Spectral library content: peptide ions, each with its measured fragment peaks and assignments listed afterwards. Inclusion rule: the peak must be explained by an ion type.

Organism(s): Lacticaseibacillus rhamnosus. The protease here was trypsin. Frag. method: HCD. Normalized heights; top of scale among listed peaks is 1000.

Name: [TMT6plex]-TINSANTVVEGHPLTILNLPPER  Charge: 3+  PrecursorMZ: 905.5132
110.071 | 777 <Imm-H>
230.170 | 302 <cleaved tag>
331.218 | 122 <b_1>
444.302 | 96 <b_2>
498.267 | 230 <y_4>
691.406 | 111 <y_12-H2O++>
716.417 | 156 <b_5>
830.457 | 132 <b_6>
831.949 | 96 <b_14++>
931.504 | 214 <b_7>
1030.569 | 239 <b_8>
1052.609 | 133 <y_9>
1053.605 | 146 <y_9 isotope>
1129.647 | 169 <b_9>
1258.685 | 140 <b_10>
1259.689 | 183 <b_10 isotope>
1262.747 | 1000 <y_11>
1315.707 | 334 <b_11>
Estimated confidence: secure

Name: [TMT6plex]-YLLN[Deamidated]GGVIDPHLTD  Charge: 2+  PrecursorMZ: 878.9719
110.071 | 286 <Imm-H>
207.124 | 320 <int PH-CO>
215.139 | 25 <int LT>
223.155 | 31 <int HL-CO>
229.117 | 27 <int LN[Deamidated]>
230.170 | 117 <cleaved tag>
235.119 | 846 <int PH>
251.150 | 101 <int HL>
330.166 | 19 <y_3-H2O>
348.203 | 147 <int PHL>
350.146 | 44 <int DPH>
365.239 | 44 <a_1>
393.234 | 147 <b_1>
449.251 | 71 <int PHLT>
463.229 | 20 <int IDPH>
467.226 | 28 <y_4-H2O>
478.324 | 39 <a_2>
485.236 | 111 <y_4>
506.318 | 207 <b_2>
564.278 | 138 <y_5-H2O>
582.288 | 365 <y_5>
591.406 | 18 <a_3>
619.402 | 244 <b_3>
696.378 | 32 <b_11-H2O++>
705.385 | 215 <b_11++>
734.429 | 485 <b_4>
761.926 | 35 <b_12++>
791.449 | 59 <b_5>
812.450 | 24 <b_13++>
848.472 | 192 <b_6>
919.544 | 86 <a_7>
947.540 | 274 <b_7>
1023.511 | 32 <y_10>
1032.631 | 18 <a_8>
1060.624 | 174 <b_8>
1157.639 | 32 <b_9-H2O>
1175.651 | 1000 <b_9>
1272.703 | 57 <b_10>
Estimated confidence: secure

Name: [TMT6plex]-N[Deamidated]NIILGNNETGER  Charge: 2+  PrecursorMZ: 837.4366
175.119 | 176 <y_1>
230.170 | 262 <cleaved tag>
345.197 | 1000 <b_1>
459.240 | 107 <b_2>
462.231 | 115 <y_4>
544.329 | 72 <a_3>
685.408 | 200 <b_4>
798.490 | 128 <b_5>
828.432 | 107 <parent-H2O++>
828.923 | 144 <parent-NH3++>
876.379 | 96 <y_8>
989.463 | 104 <y_9>
1102.554 | 101 <y_10>
1329.675 | 646 <y_12>
Estimated confidence: secure